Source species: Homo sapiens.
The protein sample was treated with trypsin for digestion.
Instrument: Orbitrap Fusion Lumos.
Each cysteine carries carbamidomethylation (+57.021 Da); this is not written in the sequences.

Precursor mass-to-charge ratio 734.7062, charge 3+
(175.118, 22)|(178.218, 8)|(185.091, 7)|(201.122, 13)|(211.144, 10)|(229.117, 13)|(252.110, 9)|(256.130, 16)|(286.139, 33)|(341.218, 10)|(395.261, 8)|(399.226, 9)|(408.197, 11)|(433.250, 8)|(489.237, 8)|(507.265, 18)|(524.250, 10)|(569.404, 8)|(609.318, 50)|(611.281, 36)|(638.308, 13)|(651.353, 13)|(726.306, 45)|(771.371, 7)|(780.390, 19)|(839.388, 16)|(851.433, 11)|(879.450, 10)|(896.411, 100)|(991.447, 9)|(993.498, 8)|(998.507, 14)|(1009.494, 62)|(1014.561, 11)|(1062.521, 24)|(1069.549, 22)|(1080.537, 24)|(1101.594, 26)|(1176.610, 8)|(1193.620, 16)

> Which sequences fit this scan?
1. KYPYVEVNSILGIDSAYDR (prob. 99%)

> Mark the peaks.
y1+ 175.118
int(SI) 201.122
int(PYVE) 489.237
y4+ 524.250
y5+ 611.281
b5+ 651.353
y6+ 726.306
b6+ 780.390
y7+ 839.388
b7+ 879.450
y8+ 896.411
b8+ 993.498
y9+ 1009.494
b9-H2O+ 1062.521
b9+ 1080.537
b10-NH3+ 1176.610
b10+ 1193.620
Probably co-isolated: DLGLAFEIPPHMK, 2+, precursor 734.39. Ions: b2+ 229.117, b3+ 286.139, b4+ 399.226, y5+ 609.318, y8+ 998.507, y9+ 1069.549